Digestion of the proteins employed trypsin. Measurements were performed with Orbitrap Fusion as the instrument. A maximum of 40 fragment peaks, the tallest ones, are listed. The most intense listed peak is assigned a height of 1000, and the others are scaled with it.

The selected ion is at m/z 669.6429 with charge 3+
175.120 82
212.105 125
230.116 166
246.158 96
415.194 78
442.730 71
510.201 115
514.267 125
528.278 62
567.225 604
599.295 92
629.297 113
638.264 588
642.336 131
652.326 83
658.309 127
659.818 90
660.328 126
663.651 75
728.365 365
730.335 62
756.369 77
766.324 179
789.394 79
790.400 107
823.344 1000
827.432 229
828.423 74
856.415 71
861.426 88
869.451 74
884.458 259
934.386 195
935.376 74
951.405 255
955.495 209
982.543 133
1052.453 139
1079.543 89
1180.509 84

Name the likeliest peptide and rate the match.
#1 DGNKVDVVGATQGQAGSC(+58.01)SR | near certain, 99%

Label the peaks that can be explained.
175.120	y1
212.105	TQ-H2O internal
230.116	TQ internal
415.194	b4
442.730	b9++
510.201	y4
514.267	b5
567.225	y5
629.297	b6
638.264	y6
663.651	prec-H2O+++
728.365	b7
766.324	y7
823.344	y8
827.432	b8
884.458	b9
934.386	y9-NH3
951.405	y9
955.495	b10
1052.453	y10
1180.509	y12

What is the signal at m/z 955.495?
The peak at m/z 955.495 is b10: the first 10 residues (DGNKVDVVGA), charge 1+.

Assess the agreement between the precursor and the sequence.
Calculation gives m/z 669.6447, hence an error of -2.7 ppm.